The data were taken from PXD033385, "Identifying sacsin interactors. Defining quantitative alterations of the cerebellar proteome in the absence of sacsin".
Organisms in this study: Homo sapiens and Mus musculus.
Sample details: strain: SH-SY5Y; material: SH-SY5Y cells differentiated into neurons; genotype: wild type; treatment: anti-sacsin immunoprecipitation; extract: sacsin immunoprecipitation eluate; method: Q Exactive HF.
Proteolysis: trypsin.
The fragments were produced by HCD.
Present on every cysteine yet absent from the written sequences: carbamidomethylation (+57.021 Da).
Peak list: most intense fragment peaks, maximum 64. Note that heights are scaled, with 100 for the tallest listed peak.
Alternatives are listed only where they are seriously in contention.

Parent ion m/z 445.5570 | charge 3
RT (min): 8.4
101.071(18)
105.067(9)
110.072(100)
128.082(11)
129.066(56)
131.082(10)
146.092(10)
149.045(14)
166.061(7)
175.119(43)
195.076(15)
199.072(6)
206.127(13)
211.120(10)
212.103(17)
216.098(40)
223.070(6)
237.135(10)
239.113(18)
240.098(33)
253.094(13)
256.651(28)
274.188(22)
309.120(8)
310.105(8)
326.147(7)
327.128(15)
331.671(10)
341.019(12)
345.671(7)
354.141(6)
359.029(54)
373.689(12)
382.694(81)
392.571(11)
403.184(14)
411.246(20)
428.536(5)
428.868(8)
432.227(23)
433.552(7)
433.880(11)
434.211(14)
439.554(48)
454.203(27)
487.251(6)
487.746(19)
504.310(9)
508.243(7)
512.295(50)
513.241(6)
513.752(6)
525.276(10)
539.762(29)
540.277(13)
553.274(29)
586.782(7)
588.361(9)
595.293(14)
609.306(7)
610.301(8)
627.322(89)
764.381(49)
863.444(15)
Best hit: QQSQVHDTHVR (very high)
Modifications: none; Monoisotopic mass: 1333.6487 Da; Intensity explained: 68%; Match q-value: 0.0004; Stretches of unproven order: Q1-Q4
Matched peaks: 110.072 = immonium H, 627.322 = y5, 382.694 = y6^2, 512.295 = y4, 764.381 = y6, 439.554 = precursor-18^3, 175.119 = y1, 216.098 = internal QS, 240.098 = b2-17, 553.274 = b5-18, 256.651 = y4^2, 454.203 = b4-18, 432.227 = y7^2, 274.188 = y2, 411.246 = y3, 487.746 = y8-17^2, 101.071 = a1, 239.113 = b2-18, 863.444 = y7, 327.128 = b3-17, 595.293 = y10-17^2, 403.184 = b7-18^2, 206.127 = y3^2, 253.094 = internal HD, 373.689 = y6-18^2, 237.135 = internal VH, 610.301 = y5-17, 326.147 = b3-18, 345.671 = b6-18^2, 609.306 = y5-18, 487.251 = y8-18^2, 354.141 = internal HDT